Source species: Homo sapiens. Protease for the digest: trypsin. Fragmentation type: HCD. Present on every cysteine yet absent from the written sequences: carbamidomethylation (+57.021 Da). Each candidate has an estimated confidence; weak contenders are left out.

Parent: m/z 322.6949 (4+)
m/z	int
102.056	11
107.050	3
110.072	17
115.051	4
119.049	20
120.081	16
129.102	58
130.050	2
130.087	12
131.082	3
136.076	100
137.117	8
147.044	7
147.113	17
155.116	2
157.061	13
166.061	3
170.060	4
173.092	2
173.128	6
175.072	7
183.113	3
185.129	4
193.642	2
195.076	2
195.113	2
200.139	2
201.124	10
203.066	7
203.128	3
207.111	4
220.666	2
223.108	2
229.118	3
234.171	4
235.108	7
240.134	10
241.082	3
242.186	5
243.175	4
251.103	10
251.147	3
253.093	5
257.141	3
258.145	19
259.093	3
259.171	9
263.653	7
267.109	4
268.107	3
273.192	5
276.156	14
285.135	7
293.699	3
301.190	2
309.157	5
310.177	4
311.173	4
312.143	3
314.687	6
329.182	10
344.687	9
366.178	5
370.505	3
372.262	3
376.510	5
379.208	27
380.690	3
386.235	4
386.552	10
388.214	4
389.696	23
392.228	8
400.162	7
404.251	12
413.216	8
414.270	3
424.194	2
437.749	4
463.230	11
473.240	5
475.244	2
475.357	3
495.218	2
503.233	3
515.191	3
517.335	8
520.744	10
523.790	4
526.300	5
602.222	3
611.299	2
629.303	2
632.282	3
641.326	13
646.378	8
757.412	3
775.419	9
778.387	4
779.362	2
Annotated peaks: 147.113 y1 +K | 276.156 y2 +E | 404.251 y3 +K | 517.335 y4 +L | 259.171 y4++ | 646.378 y5 +E | 775.419 y6 +E | 388.214 y6++ | 437.749 y7++ +V | 523.790 y9++ +AT | 392.228 y10+++ +K | 242.186 b2 +IK | 414.270 b4 +AT | 129.102 y1-H2O | 130.087 y1-NH3 | 258.145 y2-H2O | 314.687 y5-H2O++ | 757.412 y6-H2O | 379.208 y6-H2O++ | 102.056 Imm-E
Plausible peptides:
* IKATVEELKEK: 99%
Precursor mass error: +4.6 ppm
Intensity explained: 31%
Bond coverage: 9 of 10
Protein match: Luc7-like protein 3 (LUC7L3, O95232)
Observed mass: 1286.750 Da
Further peaks fit a co-eluting peptide: YSDFHDLHEK, charge 4, m/z 323.40; its peaks: 251.103 b2 | 413.216 y3 | 526.300 y4 | 641.326 y5 | 778.387 y6